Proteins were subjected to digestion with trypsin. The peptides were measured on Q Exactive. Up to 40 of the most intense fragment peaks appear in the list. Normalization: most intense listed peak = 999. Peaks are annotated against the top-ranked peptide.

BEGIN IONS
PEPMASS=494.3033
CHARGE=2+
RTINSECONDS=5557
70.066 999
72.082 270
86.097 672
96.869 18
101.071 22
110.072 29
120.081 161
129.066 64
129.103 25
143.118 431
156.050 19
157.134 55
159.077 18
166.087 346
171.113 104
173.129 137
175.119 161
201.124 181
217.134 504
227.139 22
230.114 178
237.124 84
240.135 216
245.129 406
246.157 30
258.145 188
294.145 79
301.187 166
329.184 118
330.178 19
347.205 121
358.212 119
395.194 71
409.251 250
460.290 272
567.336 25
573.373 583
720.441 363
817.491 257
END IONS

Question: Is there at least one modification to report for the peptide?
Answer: No reportable modification.

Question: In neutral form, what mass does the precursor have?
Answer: That works out to 986.592 Da: (m/z − 1.00728) × 2.

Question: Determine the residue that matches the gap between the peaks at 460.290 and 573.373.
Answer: A gap of 113.083 fits leucine or isoleucine (L/I), residue mass 113.084.

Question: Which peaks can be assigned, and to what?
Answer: y1 +R 175.119, y2 +A 246.157, y3 +T 347.205, y4 +L 460.290, y5 +L 573.373, y6 +F 720.441, y7 +P 817.491, y7++ 409.251, b2 +GL 171.113, y3-NH3 330.178, a2 143.118, int. PF-CO 217.134, int. PF 245.129, int. LPF 358.212, P immonium 70.066, L/I immonium 86.097, F immonium 120.081

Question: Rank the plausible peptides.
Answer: GLPFLLTAR 99%

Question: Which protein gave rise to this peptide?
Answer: Isocitrate lyase/phosphoenolpyruvate mutase family protein (Pden_2802, A1B5U2), residues 145 to 153.

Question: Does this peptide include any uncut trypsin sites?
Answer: Missed sites: 0.

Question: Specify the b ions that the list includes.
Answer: b2.